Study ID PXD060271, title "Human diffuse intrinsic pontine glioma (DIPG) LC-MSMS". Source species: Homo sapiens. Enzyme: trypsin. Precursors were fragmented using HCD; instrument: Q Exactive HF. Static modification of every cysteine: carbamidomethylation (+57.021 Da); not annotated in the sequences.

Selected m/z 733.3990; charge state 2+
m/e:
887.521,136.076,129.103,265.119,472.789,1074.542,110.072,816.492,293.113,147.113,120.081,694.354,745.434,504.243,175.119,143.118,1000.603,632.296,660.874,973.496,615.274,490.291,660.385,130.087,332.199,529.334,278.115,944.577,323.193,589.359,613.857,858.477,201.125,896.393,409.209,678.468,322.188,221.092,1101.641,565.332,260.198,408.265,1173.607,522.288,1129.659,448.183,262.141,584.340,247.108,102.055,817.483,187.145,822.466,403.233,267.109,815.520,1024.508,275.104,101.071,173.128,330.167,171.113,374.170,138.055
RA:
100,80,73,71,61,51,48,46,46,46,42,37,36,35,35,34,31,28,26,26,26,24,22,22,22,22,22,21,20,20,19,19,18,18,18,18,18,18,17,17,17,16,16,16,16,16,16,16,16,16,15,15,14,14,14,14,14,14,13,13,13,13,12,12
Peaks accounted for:
* 147.113 = y1 +K
* 260.198 = y2 +I
* 490.291 = y4 +TE
* 589.359 = y5 +V
* 745.434 = y7 +GV
* 816.492 = y8 +A
* 887.521 = y9 +A
* 1000.603 = y10 +I
* 1101.641 = y11 +T
* 221.092 = b2 +YG
* 278.115 = b3 +G
* 129.103 = y1-H2O
* 130.087 = y1-NH3
* 448.183 = b5-H2O
* 632.296 = b7-H2O
* 330.167 = int. VTE
* 102.055 = Imm-E
* 136.076 = Imm-Y
Match: YGGSTIAAGVVTEIK (almost certain)
Chemical formula: C65H108N16O22
Share of listed intensity explained: 37%
Organism: Homo sapiens